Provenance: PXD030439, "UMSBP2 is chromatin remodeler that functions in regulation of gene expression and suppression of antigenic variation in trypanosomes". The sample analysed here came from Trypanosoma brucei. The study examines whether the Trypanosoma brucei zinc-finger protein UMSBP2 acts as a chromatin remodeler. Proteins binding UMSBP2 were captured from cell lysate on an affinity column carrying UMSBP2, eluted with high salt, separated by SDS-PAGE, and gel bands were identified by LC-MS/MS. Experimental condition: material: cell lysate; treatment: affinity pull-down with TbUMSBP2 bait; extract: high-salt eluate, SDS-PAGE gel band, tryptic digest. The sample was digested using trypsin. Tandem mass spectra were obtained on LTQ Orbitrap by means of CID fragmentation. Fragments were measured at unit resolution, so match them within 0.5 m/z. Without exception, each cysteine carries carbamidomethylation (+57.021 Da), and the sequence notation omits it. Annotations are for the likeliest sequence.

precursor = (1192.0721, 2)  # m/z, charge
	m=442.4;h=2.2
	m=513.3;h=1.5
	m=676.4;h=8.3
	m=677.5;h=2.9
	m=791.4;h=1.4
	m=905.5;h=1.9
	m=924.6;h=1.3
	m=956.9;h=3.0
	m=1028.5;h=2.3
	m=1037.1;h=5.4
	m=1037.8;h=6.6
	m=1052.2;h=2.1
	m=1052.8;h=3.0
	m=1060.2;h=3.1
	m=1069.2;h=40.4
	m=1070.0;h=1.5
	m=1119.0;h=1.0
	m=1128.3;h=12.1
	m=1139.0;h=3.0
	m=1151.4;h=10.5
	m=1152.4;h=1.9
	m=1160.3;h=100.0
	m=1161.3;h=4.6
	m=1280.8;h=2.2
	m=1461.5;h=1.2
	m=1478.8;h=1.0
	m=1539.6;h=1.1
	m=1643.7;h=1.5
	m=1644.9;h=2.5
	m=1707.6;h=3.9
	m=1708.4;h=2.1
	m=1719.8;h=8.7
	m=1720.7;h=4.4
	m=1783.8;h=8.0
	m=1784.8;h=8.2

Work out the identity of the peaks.
442.4 [y4], 513.3 [y5], 676.4 [y6], 677.5 [y6 M+1], 791.4 [y7], 905.5 [y8], 956.9 [y16(2+)], 1052.8 [y9], 1060.2 [y18-H2O(2+)], 1069.2 [y18(2+)], 1151.4 [y10], 1152.4 [y10 M+1], 1280.8 [y11], 1478.8 [b12], 1707.6 [b14], 1708.4 [b14 M+1], 1783.8 [y15], 1784.8 [y15 M+1]

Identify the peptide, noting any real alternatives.
M[+15.9949]VPQKPM[+15.9949]CVEVFNDYAPLGR
ID confidence: 0.99
Next best: n/a

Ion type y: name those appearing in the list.
y4, y5, y6, y7, y8, y9, y10, y11, y15, y16 and y18.

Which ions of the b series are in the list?
b12 and b14.

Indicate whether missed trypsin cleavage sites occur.
The peptide contains none.